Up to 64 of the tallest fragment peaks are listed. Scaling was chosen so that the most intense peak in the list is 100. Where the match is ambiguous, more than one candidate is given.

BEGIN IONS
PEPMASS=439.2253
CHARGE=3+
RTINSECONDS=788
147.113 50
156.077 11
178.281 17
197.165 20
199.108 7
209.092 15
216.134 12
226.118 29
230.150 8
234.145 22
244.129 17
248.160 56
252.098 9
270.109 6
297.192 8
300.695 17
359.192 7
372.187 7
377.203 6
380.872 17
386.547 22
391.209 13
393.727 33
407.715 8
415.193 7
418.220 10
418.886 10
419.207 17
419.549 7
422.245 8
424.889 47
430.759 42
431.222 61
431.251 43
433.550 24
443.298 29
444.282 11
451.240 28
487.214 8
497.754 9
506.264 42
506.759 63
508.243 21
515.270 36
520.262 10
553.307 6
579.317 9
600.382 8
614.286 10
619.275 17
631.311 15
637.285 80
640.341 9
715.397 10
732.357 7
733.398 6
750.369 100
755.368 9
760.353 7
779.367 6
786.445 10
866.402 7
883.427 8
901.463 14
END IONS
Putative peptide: [Carbamyl]-DKQDADRPLSK (0.85)
Molecular formula: C53H90N18O21; Calculated monoisotopic mass: 1314.6528 Da; Precursor mass error: +1.0 ppm; Cleavages seen: 8 of 10; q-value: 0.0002; From protein: Centrosomal protein of 170 kDa (CEP170, Q5SW79); Protein positions: 690-700; Stretches of unproven order: A5-D6, P8-L9
Peak annotations: 147.113 -> y1, 234.145 -> y2, 444.282 -> y4, 600.382 -> y5, 300.695 -> y5 2+, 786.445 -> y7, 393.727 -> y7 2+, 451.240 -> y8 2+, 515.270 -> y9 2+, 579.317 -> y10 2+, 386.547 -> y10 3+, 415.193 -> b3, 216.134 -> y2-H2O, 506.264 -> y9-H2O 2+, 506.759 -> y9-NH3 2+, 270.109 -> b2-NH3, 433.550 -> precursor-NH3 3+, 372.187 -> KQD internal

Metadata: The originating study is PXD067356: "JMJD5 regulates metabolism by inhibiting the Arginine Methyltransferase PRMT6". Organisms in this study: Homo sapiens and Mus musculus. The sample: genotype: JMJD5 wild type. Protease used: trypsin. Recorded with HCD fragmentation (instrument: Orbitrap Fusion Lumos).